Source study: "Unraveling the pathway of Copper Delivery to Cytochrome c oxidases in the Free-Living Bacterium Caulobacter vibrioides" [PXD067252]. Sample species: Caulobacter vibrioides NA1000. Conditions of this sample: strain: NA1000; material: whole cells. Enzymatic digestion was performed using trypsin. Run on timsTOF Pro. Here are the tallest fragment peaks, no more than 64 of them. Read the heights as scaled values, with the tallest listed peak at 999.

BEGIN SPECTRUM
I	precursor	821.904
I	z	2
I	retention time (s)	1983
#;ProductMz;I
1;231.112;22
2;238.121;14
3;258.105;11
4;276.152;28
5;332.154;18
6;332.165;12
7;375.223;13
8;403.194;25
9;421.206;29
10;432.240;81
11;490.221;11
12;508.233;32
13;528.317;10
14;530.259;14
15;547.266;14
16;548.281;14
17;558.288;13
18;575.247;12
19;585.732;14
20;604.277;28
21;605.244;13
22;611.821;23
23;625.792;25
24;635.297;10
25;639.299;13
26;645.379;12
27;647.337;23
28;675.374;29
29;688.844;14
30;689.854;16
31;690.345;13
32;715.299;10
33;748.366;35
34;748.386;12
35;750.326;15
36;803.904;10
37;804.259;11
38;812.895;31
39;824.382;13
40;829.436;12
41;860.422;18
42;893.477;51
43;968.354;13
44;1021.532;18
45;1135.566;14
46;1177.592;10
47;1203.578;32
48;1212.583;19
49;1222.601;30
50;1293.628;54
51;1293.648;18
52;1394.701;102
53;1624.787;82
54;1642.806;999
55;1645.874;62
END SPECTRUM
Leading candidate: FTTASNQAFKDGVEK (prob. 0.99)
Modified residues: none | Theoretical neutral mass: 1641.7999 Da | Intensity explained: 74% | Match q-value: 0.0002 | Source protein: PHB granule-associated protein, phasin2 (CCNA_02242, A0A0H3CBK2) | Location: 14-28 | Protein's organism: Caulobacter vibrioides | Observed mass: 1641.793 Da
Fragment matches: y2 (276.152); y3 (375.223); y4 (432.240); y5 (547.266); y6 (675.374); y8 (893.477); y9 (1021.532); y10 (1135.566); y11 (1222.601); y12 (1293.648); y12++ (647.337); y13 (1394.701); y14++ (748.366); b4 (421.206); b5 (508.233); y13-H2O++ (688.844); b2-H2O (231.112); b3-H2O (332.165); b4-H2O (403.194); b5-H2O (490.221); b6-H2O (604.277); b12-H2O++ (625.792); p-H2O++ (812.895); p (1642.806)